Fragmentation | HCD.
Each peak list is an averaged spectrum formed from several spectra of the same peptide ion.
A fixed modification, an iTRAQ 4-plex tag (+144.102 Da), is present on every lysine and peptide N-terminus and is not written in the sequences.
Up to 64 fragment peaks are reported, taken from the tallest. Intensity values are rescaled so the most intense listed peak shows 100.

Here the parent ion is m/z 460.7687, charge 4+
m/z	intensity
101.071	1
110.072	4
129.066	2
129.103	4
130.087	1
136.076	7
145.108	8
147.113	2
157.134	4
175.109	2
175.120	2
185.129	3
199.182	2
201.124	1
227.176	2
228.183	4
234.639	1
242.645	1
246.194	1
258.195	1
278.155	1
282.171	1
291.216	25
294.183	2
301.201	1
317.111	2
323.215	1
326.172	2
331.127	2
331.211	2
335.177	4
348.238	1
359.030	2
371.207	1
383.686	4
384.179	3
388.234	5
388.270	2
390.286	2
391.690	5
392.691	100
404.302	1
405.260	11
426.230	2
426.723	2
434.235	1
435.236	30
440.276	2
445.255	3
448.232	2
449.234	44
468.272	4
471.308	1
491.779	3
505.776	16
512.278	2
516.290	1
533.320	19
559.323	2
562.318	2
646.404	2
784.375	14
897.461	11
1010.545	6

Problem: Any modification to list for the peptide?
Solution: Modifications to report: none.

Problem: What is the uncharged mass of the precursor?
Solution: With 1.00728 as the proton mass, (m/z − 1.00728) × 4 = 1839.046 Da.

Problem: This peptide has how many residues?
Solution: 15 residues in total.

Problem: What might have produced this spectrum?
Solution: SVHSNDIIIALAGNK
Confidence: firm, 99%

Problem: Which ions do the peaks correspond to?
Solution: y1+ 291.216; y2+ 405.260; y4+ 533.320; y5+ 646.404; b2+ 331.211; b3+ 468.272; b3++ 234.639; b4++ 278.155; b5++ 335.177; b6+ 784.375; b6++ 392.691; b7+ 897.461; b7++ 449.234; b8+ 1010.545; b8++ 505.776; b9++ 562.318; y2-NH3+ 388.234; y3-NH3+ 445.255; y4-NH3+ 516.290; b5-H2O++ 326.172; b6-H2O++ 383.686; b6-NH3++ 384.179; a3+ 440.276; int(AG-CO) 101.071; int(AG) 129.066; int(IA-CO) 157.134; int(IA) 185.129; int(II-CO) 199.182; int(II) 227.176; int(SND) 317.111; immonium H 110.072; tag ion 145.108

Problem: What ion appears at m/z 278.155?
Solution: m/z 278.155 is identified as b4++, representing the first 4 residues (SVHS), charge 2+.

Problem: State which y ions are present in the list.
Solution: y1, y2, y4 and y5.

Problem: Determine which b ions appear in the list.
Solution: b2, b3, b4, b5, b6, b7, b8 and b9.